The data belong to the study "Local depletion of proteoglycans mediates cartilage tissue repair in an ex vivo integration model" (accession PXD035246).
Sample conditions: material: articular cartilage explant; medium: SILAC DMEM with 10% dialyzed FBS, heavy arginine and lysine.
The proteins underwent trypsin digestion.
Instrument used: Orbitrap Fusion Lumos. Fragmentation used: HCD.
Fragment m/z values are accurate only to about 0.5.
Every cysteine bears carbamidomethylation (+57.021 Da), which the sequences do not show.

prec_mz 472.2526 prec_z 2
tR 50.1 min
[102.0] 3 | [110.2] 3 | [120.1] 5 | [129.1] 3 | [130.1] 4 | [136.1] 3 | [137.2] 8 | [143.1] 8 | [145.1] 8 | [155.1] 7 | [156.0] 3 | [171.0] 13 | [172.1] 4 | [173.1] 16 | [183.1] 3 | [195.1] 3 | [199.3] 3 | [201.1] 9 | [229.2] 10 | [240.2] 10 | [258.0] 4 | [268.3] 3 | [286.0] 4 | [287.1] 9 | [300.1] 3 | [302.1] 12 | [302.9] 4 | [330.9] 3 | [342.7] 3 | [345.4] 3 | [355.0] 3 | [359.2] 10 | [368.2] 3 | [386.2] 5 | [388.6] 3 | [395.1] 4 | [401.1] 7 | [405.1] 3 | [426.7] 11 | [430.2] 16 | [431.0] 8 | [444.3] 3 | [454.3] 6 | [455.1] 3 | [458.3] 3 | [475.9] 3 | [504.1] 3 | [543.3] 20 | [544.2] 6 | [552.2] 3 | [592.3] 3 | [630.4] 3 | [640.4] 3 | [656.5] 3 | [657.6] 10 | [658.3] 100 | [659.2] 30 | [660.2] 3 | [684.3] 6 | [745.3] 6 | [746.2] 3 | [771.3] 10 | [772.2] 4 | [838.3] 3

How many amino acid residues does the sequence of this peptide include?
Length: 9 residues.

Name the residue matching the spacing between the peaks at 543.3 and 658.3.
The difference is 115.0, which corresponds to aspartate (D), residue mass 115.0.

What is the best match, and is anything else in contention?
1. DGIDLAGFK[+8.0142]	99%

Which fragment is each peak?
Imm-F = 120.1 | y1-H2O = 137.2 | a2 = 145.1 | b2 = 173.1 | a3 = 258.0 | y2 = 302.1 | y3 = 359.2 | b4 = 401.1 | y4 = 430.2 | y5 = 543.3 | y5 13C = 544.2 | y6-H2O = 640.4 | y6 = 658.3 | y6 13C = 659.2 | y7 or b8-H2O = 771.3

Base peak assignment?
The signal at m/z 658.3 is annotated y6: the last 6 residues (DLAGFK), charge 1+.

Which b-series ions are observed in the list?
b2 and b4.

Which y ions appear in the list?
y2, y3, y4, y5 and y6.